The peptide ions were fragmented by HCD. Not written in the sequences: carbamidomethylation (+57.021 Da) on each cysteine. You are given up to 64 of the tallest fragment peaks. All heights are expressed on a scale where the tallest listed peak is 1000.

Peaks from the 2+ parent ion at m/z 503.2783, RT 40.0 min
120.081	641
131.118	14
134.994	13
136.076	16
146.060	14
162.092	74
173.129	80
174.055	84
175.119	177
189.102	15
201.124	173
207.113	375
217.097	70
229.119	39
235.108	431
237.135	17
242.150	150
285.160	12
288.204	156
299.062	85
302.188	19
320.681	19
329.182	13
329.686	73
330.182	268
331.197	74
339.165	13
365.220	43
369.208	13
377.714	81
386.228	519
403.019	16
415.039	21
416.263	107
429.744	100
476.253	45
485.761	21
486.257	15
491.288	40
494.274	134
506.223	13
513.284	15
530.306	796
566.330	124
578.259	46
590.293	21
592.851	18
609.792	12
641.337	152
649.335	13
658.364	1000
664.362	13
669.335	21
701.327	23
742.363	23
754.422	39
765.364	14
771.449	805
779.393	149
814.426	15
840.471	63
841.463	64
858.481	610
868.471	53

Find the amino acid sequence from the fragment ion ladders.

The precursor ion (m/z 503.2783, charge 2+) has a neutral mass of 1004.542 Da.

y ladder (C-terminus first), start = water + proton (19.018):
y1 175.119: +156.101 = R
y2 288.204: +113.085 = L/I
y3 416.263: +128.059 = Q
y4 530.306: +114.043 = N
y5 658.364: +128.058 = Q
y6 771.449: +113.085 = L/I
y7 858.481: +87.032 = S
Final y -> MH+: 147.07 = F

b series, reading in from the N-terminus, initial value a proton (1.007):
b2 235.108: +234.101 = a gap that fits A + Y, or F + S, or H + P (order open)
b4 476.253: +241.145 = a gap that fits L/I + Q (order open)
b5 590.293: +114.040 = N
Subtracting water and the last b ion from MH+: 397.25 = a gap of unknown composition

So the match is FSLQNQLR, and its mass works out to 1004.540 Da. The steps do not tell L from I, so the letters chosen there are not shown by the ladders.

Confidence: high, 99%
Labelled peaks: 120.08 imm(F); 173.13 int SL-CO; 175.12 y1; 201.12 int SL; 207.11 a2; 217.10 b2-H2O; 235.11 b2; 242.15 int LQ; 288.20 y2; 329.18 int SLQ; 329.69 y5²⁺; 330.18 b3-H2O; 377.71 y6-NH3²⁺; 386.23 y6²⁺; 416.26 y3; 429.74 y7²⁺; 476.25 b4; 494.27 parent-H2O²⁺; 513.28 y4-NH3; 530.31 y4; 590.29 b5; 641.34 y5-NH3; 658.36 y5; 701.33 b6-NH3; 754.42 y6-NH3; 771.45 y6; 840.47 y7-H2O; 841.46 y7-NH3; 858.48 y7